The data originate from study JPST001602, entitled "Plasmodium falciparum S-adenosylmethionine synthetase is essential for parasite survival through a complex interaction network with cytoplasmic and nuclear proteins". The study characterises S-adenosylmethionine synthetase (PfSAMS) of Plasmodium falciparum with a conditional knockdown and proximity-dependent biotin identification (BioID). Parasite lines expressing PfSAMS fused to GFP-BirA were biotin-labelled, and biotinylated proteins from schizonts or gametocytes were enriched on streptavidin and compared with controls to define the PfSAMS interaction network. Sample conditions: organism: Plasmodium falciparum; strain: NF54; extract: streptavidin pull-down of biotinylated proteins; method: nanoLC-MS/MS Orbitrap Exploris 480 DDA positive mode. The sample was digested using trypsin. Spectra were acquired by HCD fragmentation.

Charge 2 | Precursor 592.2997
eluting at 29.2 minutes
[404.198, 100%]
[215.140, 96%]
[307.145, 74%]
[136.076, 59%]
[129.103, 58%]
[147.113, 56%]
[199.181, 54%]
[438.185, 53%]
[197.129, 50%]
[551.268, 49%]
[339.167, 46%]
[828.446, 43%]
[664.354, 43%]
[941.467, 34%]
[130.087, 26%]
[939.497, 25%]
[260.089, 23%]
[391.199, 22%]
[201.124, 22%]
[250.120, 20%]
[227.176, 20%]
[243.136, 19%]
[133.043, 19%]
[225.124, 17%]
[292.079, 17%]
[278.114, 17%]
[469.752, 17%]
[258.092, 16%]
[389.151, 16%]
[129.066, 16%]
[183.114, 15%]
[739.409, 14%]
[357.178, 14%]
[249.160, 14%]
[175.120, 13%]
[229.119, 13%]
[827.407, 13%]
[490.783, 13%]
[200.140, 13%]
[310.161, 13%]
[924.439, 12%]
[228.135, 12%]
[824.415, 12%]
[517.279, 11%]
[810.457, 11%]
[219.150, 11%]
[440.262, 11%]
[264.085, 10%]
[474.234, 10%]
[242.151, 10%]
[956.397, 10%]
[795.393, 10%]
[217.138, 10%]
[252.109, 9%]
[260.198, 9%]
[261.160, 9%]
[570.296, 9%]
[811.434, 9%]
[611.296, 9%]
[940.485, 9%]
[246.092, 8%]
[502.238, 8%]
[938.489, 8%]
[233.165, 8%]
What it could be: {"EINYIIMC(+57.02)K": "99%"}
Modifications: carbamidomethylation on C8
Monoisotopic mass: 1182.5777 Da
Precursor mass error: +6.0 ppm
Cleavages seen: 7 of 8
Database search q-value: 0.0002
Observed mass: 1182.585 Da
Ion assignments: 129.10 (y1-H2O), 130.09 (y1-NH3), 133.04 (C(cam) immonium), 136.08 (Y immonium), 147.11 (y1), 199.18 (II-CO internal), 200.14 (IN-CO internal), 215.14 (a2), 225.12 (b2-H2O), 227.18 (II internal), 228.14 (IN internal), 243.14 (b2), 250.12 (NY-CO internal), 264.09 (MC(+57.02)-CO internal), 278.11 (NY internal), 292.08 (MC(+57.02) internal), 307.15 (y2), 339.17 (b3-H2O), 357.18 (b3), 391.20 (INY internal), 438.19 (y3), 502.24 (b4-H2O), 551.27 (y4), 664.35 (y5), 924.44 (y7-NH3), 941.47 (y7)